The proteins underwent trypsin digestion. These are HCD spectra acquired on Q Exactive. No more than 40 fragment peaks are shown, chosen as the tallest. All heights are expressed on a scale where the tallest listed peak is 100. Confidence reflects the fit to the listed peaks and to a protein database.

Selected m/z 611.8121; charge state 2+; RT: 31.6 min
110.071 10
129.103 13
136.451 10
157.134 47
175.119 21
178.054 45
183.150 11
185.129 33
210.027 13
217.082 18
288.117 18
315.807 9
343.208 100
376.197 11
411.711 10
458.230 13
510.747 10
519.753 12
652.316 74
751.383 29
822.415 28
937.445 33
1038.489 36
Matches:
#1 ALTDAVGHDPAR	0.99
Modified residues: none | Formula: C51H83N17O18 | Monoisotopic mass: 1221.6102 Da | Error: -0.5 ppm | Explained intensity: 83% | Stretches of unproven order: A1-L2, G7-H8, P10-A11
Fragment ions: y1 at 175.119, y3 at 343.208, y4 at 458.230, y6 at 652.316, y7 at 751.383, y7^2 at 376.197, y8 at 822.415, y8^2 at 411.711, y9 at 937.445, y10 at 1038.489, y10^2 at 519.753, b2 at 185.129, y10-H2O^2 at 510.747, a2 at 157.134, int. TD at 217.082, int. TDA at 288.117, imm(H) at 110.071